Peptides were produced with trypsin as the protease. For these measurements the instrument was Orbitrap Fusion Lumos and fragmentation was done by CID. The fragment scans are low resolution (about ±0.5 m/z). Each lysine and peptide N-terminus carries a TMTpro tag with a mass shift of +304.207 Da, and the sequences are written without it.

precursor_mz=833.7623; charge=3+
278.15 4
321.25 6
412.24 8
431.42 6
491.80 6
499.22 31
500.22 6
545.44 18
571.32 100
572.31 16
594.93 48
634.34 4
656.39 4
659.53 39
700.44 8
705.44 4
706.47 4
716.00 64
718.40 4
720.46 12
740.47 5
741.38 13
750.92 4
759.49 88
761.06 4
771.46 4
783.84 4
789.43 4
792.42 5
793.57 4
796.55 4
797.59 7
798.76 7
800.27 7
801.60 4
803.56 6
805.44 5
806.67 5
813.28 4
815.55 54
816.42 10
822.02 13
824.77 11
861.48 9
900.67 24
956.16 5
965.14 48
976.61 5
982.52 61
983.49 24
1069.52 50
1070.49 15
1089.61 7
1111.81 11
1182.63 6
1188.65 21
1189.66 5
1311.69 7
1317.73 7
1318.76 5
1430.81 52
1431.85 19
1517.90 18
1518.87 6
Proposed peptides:
1) AEEAGVDLVEISPNAEPPVCR, confident, 99%
Calculated mass: 2498.2647 Da | Mass error: +0.1 ppm | Matched intensity: 76% | Precursor neutral mass: 2498.265 Da
Peak labels:
ion	m/z
y2	278.15
y5	571.32
y6	700.44
y7	771.46
y9	982.52
y9++	491.80
y10	1069.52
y11	1182.63
y12	1311.69
y12++	656.39
b3	634.34
b4	705.44
b6	861.48
b7	976.61
b8	1089.61
b8++	545.44
b9	1188.65
b9++	594.93
b10	1317.73
b10++	659.53
b11	1430.81
b11++	716.00
b12	1517.90
b12++	759.49
b15++	900.67
b16++	965.14
b19++	1111.81
b16-H2O++	956.16
y5 13C	572.31
y9 13C	983.49
y10 13C	1070.49
b9 13C	1189.66
b10 13C	1318.76
b11 13C	1431.85
b12 13C	1518.87